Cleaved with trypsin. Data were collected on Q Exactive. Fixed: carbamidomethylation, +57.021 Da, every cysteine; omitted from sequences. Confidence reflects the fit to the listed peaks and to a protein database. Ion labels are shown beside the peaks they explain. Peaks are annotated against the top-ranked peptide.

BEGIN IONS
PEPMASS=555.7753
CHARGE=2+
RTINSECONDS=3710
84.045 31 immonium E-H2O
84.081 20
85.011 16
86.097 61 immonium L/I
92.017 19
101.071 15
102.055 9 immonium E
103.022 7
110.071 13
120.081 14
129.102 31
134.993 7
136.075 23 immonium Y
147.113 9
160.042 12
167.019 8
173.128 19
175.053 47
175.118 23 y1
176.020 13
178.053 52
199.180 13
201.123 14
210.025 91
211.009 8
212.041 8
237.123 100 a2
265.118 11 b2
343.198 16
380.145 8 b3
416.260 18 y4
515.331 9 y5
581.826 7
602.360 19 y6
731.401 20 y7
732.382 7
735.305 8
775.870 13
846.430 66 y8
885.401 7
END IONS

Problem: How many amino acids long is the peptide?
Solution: 10 residues.

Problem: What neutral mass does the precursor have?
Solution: 1109.536 Da, calculated as (m/z − 1.00728) × 2.

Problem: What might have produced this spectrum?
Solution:
1. TYDESVGLAR, very strong